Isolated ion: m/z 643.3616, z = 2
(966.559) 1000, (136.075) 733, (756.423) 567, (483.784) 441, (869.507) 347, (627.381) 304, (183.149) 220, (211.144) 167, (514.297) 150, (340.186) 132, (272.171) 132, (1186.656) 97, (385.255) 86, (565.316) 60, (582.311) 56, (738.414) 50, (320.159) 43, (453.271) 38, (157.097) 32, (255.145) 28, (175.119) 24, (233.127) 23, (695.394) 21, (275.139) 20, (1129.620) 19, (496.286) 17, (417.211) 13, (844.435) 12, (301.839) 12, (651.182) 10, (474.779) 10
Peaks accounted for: y1 +R 175.119 | y2 +P 272.171 | y3 +I 385.255 | y4 +E 514.297 | y5 +L 627.381 | y6 +E 756.423 | y7 +L 869.507 | y8 +P 966.559 | y8^2 483.784 | y9 +Y 1129.620 | y9^2 565.316 | b2 +VG 157.097 | b3 +Y 320.159 | b4 +P 417.211 | y2-NH3 255.145 | y4-H2O 496.286 | y6-H2O 738.414 | y8-H2O^2 474.779 | int. PL-CO 183.149 | int. PL 211.144 | int. PLE 340.186 | int. PLEL 453.271 | int. PLELE 582.311 | int. PLELEI 695.394 | imm Y 136.075
Hits: {"VGYPLELEIPR": 0.99}
Theoretical neutral mass: 1284.7078 Da; Share of listed intensity explained: 96%; Cleavages seen: 9 of 10; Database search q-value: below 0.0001; Source protein: ubiquitinyl hydrolase 1 (SMACR_12609, A0A8S8ZXM1); Organism: Sordaria macrospora; Neutral mass: 1284.709 Da; Residues whose order the peaks leave open: V1-G2

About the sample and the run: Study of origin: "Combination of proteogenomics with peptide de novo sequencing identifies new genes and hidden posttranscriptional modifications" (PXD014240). This sample is of Sordaria macrospora origin. Sample details: strain: R19027 (wild type); genotype: wild type; genome: PRJNA391581; material: mycelium; time: 7 days; medium: BMM liquid medium; method: trypsin digestion, pH 8. Protease used: trypsin.